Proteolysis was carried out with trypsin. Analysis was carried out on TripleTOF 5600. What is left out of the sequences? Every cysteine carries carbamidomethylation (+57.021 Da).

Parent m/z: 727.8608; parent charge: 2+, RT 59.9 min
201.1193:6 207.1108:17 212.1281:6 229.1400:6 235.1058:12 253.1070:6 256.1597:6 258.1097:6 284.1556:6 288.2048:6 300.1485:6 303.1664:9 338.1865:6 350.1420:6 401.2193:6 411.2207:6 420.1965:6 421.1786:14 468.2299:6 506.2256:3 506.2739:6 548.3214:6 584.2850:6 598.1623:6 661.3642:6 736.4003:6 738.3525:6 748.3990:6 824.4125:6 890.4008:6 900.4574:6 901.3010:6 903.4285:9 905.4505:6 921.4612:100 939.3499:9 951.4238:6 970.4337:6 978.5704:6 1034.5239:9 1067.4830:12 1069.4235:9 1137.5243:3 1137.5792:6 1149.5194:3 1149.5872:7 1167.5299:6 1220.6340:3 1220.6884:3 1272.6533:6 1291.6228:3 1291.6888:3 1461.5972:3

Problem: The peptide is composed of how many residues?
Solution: Residue count: 12.

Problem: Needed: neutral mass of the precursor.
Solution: Multiplying (m/z − 1.00728) by 2 gives a neutral mass of 1453.707 Da.

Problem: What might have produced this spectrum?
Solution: YAADIPYMQNLR (secure)

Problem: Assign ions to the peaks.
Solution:
207.11	a2
235.11	b2
258.11	internal-AAD
288.20	y2
421.18	b4
824.41	y6
921.46	y7
1149.52	b10-H2O
1149.59	y9
1167.53	b10
1220.63	y10
1291.62	y11

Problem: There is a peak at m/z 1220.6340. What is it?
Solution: The ion y10 accounts for m/z 1220.6340: the last 10 residues (ADIPYMQNLR), charge 1+.